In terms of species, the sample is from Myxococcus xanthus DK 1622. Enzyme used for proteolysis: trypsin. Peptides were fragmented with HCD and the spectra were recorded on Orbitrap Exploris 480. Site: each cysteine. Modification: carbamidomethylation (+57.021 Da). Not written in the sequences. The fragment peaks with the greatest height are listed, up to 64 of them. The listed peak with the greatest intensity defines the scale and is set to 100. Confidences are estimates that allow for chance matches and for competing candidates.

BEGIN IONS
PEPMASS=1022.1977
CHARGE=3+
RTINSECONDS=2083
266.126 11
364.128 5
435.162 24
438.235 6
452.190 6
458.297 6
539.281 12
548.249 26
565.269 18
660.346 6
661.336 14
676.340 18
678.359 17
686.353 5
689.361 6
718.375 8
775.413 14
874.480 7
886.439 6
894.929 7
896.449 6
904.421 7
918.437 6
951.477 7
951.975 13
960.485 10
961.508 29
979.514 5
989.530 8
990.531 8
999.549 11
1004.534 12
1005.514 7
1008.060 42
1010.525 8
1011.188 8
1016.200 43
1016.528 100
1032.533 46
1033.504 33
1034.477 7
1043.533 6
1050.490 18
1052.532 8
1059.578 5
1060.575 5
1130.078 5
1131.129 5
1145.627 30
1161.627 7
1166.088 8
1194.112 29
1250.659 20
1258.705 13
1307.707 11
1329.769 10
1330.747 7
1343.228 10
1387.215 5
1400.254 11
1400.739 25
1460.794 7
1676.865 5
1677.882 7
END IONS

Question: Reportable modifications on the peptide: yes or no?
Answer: Modifications to report: none.

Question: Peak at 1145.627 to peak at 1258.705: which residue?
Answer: The gap comes to 113.078. The residue that fits is leucine or isoleucine (L/I), residue mass 113.084.

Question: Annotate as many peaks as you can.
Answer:
| m/z | ion |
|---|---|
| 438.24 | y3 +YQK |
| 539.28 | y4 +T |
| 676.34 | y5 +H |
| 775.41 | y6 +V |
| 874.48 | y7 +V |
| 961.51 | y8 +S |
| 1032.53 | y9 +A |
| 1145.63 | y10 +L |
| 1258.71 | y11 +L |
| 1329.77 | y12 +A |
| 1460.79 | y13 +M |
| 1676.87 | y15 +SE |
| 1008.06 | y18^2+ +PKL |
| 1130.08 | y20^2+ +ED |
| 1194.11 | y22^2+ +GA |
| 1250.66 | y23^2+ +L |
| 1400.25 | y26^2+ +DAL |
| 979.51 | y27^3+ +H |
| 266.13 | b2 +QH |
| 452.19 | b4 +DA |
| 565.27 | b5 +L |
| 678.36 | b6 +L |
| 1050.49 | b10 |
| 960.49 | b18^2+ |
| 1052.53 | b20^2+ +LA |
| 999.55 | y18-17^2+ |
| 364.13 | b3-17 |
| 435.16 | b4-17 |
| 548.25 | b5-17 |
| 660.35 | b6-18 |
| 661.34 | b6-17 |
| 918.44 | b9-17 |
| 686.35 | b13-17^2+ |
| 894.93 | b17-18^2+ |
| 951.48 | b18-18^2+ |
| 951.98 | b18-17^2+ |
| 1043.53 | b20-18^2+ |
| 1387.22 | b26-17^2+ |
| 1016.20 | parent-18^3+ |
| 1016.53 | parent-17^3+ |
| 1677.88 | y15 M+1 |

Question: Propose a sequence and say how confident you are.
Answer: QHDALLGAEDPKLSEMALLASVVHTYQK (99%)